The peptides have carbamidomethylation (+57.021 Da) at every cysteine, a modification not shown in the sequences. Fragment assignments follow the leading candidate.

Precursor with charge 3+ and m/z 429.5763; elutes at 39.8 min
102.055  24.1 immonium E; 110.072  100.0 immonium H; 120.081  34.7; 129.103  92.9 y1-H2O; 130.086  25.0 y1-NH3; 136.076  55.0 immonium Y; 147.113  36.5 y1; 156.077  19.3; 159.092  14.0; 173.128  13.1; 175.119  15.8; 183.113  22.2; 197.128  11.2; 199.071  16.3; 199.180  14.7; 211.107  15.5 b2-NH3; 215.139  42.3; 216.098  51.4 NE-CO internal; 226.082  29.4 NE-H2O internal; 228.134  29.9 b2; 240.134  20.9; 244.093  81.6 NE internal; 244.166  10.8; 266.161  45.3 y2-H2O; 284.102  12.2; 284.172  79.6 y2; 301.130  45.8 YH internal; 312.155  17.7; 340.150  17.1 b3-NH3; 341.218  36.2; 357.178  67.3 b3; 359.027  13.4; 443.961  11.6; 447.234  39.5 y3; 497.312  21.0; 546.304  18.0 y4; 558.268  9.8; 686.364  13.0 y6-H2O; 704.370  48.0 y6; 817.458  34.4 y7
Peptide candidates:
1) INEIIGTVYHK, probability 99%
Mods: none
Elemental formula: C59H95N15O17
Precursor error: +3.1 ppm
Matched intensity: 73%
Cleavages seen: 8 of 10
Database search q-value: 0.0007

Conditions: Sample conditions: material: cell pellet. Proteolysis was carried out with trypsin. Mass spectrometer used: Q Exactive.